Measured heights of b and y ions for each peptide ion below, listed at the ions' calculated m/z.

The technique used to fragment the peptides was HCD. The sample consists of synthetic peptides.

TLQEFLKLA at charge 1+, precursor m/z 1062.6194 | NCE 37
215.139 599 b2+
331.234 355 y3+
343.198 932 b3+
472.240 999 b4+
619.309 169 b5+
973.572 154 b8+

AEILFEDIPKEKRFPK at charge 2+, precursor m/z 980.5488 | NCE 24
147.113 96 y1+
314.171 221 b3+
391.234 96 y3+
427.255 164 b4+
547.335 151 y4+
629.369 103 y10++
675.430 186 y5+
703.366 131 b6+
767.425 193 y12++
818.393 497 b7+
823.967 133 y13++
858.970 345 b14++
880.509 393 y14++
931.477 300 b8+
1029.620 999 y8+
1142.704 582 y9+
1257.731 202 y10+
1285.667 162 b11+
1533.842 109 y12+

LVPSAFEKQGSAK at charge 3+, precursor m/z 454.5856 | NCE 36
147.113 595 y1+
213.160 682 b2+
218.150 300 y2+
305.182 173 y3+
309.682 66 y6++
362.203 807 y4+
374.203 18 y7++
447.738 510 y8++
483.256 357 y9++
490.262 795 y5+
526.772 671 y10++
575.299 495 y11++
618.357 999 y6+
747.400 842 y7+
894.468 749 y8+
965.505 587 y9+
1052.537 849 y10+

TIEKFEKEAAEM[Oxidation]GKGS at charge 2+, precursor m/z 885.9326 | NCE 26
215.139 208 b2+
291.166 106 y3+
344.182 151 b3+
348.188 184 y4+
472.277 80 b4+
495.223 225 y5+
619.345 177 b5+
624.266 125 y6+
695.303 152 y7+
712.342 78 b12++
714.345 318 y13++
740.853 36 b13++
748.388 220 b6+
766.340 204 y8+
778.867 305 y14++
804.901 999 b14++
833.411 352 b15++
835.409 56 y15++
876.483 121 b7+
895.383 166 y9+
1005.525 135 b8+
1023.478 163 y10+
1076.562 143 b9+
1147.599 155 b10+
1152.520 156 y11+
1276.642 148 b11+
1299.589 223 y12+
1423.677 50 b12+
1556.726 35 y14+

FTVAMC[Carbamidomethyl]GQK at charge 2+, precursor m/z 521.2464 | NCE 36
147.113 291 y1+
249.123 365 b2+
275.171 79 y2+
332.193 254 y3+
492.223 473 y4+
623.264 449 y5+
694.301 999 y6+
793.370 647 y7+
894.417 198 y8+

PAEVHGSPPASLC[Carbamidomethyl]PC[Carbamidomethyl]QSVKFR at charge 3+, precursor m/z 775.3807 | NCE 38
169.097 132 b2+
175.119 185 y1+
298.140 213 b3+
322.187 72 y2+
339.664 61 b7++
388.190 139 b8++
397.208 62 b4+
436.717 48 b9++
450.282 92 y3+
462.740 50 y7++
472.235 54 b10++
511.266 125 y8++
515.751 34 b11++
534.267 109 b5+
549.351 52 y4+
591.281 139 y9++
591.289 139 b6+
636.383 168 y5+
678.321 392 b7+
764.441 151 y6+
775.373 242 b8+
775.384 242 y13++
823.911 88 y14++
924.472 186 y7+
943.463 71 b10+
1021.525 999 y8+
1030.495 95 b11+
1143.579 50 b12+
1181.555 240 y9+
1294.640 51 y10+
1381.672 67 y11+
1452.709 45 y12+
1549.761 45 y13+

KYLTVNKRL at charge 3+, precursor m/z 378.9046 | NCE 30
132.102 13 y1+
208.653 12 y3++
253.652 5 b4++
265.674 84 y4++
288.203 128 y2+
292.166 46 b2+
315.208 63 y5++
365.732 335 y6++
405.250 103 b3+
416.298 362 y3+
422.274 280 y7++
503.806 366 y8++
506.297 179 b4+
530.341 999 y4+
605.366 27 b5+
629.409 316 y5+
730.457 711 y6+
843.541 91 y7+

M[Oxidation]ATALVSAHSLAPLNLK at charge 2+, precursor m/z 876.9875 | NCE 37
147.113 172 y1+
219.080 606 b2+
260.197 193 y2+
320.127 232 b3+
374.240 294 y3+
391.165 220 b4+
487.324 60 y4+
496.798 31 y9++
504.249 145 b5+
584.377 999 y5+
603.317 28 b6+
625.367 28 y12++
655.414 290 y6+
767.951 32 y15++
768.498 113 y7+
855.530 237 y8+
898.445 51 b9+
985.477 58 b10+
992.589 232 y9+
1063.626 103 y10+
1098.561 40 b11+
1150.658 280 y11+
1169.598 130 b12+
1249.726 177 y12+
1362.810 49 y13+
1433.848 45 y14+
1534.895 31 y15+